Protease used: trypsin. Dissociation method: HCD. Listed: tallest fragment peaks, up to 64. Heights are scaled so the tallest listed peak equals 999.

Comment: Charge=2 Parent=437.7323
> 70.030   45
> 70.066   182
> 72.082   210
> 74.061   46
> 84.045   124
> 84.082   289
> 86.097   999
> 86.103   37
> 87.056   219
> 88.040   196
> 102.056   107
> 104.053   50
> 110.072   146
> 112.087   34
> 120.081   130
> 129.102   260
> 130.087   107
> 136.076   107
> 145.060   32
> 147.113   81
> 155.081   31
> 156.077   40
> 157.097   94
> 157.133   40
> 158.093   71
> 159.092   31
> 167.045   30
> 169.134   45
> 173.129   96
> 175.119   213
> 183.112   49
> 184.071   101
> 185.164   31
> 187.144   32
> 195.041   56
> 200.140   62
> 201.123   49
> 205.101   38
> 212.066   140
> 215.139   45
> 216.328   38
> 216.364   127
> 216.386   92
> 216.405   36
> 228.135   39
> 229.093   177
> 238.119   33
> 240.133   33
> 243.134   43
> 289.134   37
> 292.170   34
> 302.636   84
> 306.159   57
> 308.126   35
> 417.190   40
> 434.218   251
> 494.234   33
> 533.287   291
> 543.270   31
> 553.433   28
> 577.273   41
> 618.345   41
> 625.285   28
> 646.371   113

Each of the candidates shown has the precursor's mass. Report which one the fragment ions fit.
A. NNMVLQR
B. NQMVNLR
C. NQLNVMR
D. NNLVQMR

Option D. Tally of matched b and y ions: 3 for A, 1 for B, 2 for C and 6 for D.

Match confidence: 99%
Annotation: Imm-V (72.08) | Imm-Q-17 (84.05) | Imm-L/I (86.10) | a1 (87.06) | Imm-M (104.05) | Imm-R-17 (112.09) | y1-17 (158.09) | y1 (175.12) | internal NL-28 (200.14) | b2-17 (212.07) | internal NL (228.14) | b2 (229.09) | y2-17 (289.13) | y2 (306.16) | y3-17 (417.19) | y3 (434.22) | y4 (533.29) | y5 (646.37)